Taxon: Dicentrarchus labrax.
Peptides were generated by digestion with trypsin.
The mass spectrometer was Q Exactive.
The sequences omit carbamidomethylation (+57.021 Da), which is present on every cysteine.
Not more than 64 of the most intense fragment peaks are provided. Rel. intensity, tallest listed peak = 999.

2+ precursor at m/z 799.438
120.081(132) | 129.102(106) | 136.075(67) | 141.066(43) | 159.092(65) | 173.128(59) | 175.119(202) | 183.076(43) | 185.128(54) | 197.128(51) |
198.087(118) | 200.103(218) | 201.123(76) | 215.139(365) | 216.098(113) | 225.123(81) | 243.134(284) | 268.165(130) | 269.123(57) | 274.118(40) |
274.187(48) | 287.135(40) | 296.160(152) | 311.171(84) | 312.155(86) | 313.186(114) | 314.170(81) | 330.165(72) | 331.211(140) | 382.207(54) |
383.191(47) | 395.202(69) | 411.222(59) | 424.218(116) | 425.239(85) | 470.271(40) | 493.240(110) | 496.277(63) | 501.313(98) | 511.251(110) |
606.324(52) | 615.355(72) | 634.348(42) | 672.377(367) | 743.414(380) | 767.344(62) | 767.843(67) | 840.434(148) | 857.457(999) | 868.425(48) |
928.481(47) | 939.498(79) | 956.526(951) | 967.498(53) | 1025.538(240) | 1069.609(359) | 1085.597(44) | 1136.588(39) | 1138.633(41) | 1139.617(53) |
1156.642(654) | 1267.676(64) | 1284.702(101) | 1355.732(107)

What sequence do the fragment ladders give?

From precursor m/z 799.438 and charge 2+, the neutral mass comes to 1596.861 Da.

The y ladder begins at 19.018 (water plus a proton) and is read from the C-terminus:
y1 175.119: +156.101 = R
y2 274.187: +99.068 = V
y3 331.211: +57.024 = G
y5 501.313: +170.102 = possibly A + V, or G + L/I
y6 615.355: +114.042 = N
y7 672.377: +57.022 = G
y8 743.414: +71.037 = A
y9 857.457: +114.043 = N
y10 956.526: +99.069 = V
y11 1069.609: +113.083 = L/I
y12 1156.642: +87.033 = S
y13 1284.702: +128.060 = Q
y14 1355.732: +71.030 = A
Delta (MH+ - last y): 242.14 = possibly E + L/I, or K + N

b ladder as read from the N-terminus, with a proton (1.007) as the base:
b2 243.134: +242.127 = possibly E + L/I, or K + N
b3 314.170: +71.036 = A

Together the steps give (242.127 Da)AQSLVNAGN(170.102 Da)GVR, with each open stretch written as its mass. Mass does not tell L from I, so L stands for either.

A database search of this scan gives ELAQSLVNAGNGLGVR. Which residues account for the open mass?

EL accounts for the 242.127 gap (calc. 242.127).
GL accounts for the 170.102 gap (calc. 170.106).
Its calculated mass is 1596.858 Da, and the precursor gives 1596.861.

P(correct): 99%
Annotation: [(857.457, "y9"), (956.526, "y10"), (1156.642, "y12"), (743.414, "y8"), (672.377, "y7"), (215.139, "a2"), (1069.609, "y11"), (243.134, "b2"), (200.103, "internal AQ"), (175.119, "y1"), (296.160, "b3-H2O"), (840.434, "y9-NH3"), (331.211, "y3"), (198.087, "internal QS-H2O"), (424.218, "b4-H2O"), (313.186, "internal LAQ"), (216.098, "internal QS"), (511.251, "b5-H2O"), (1355.732, "y14"), (1284.702, "y13"), (501.313, "y5"), (314.170, "b3"), (225.123, "b2-H2O"), (939.498, "y10-NH3"), (201.123, "internal SL"), (615.355, "y6"), (173.128, "internal SL-CO"), (269.123, "internal AQS-H2O"), (185.128, "internal LA"), (1139.617, "y12-NH3"), (274.187, "y2"), (1138.633, "y12-H2O"), (287.135, "internal AQS")]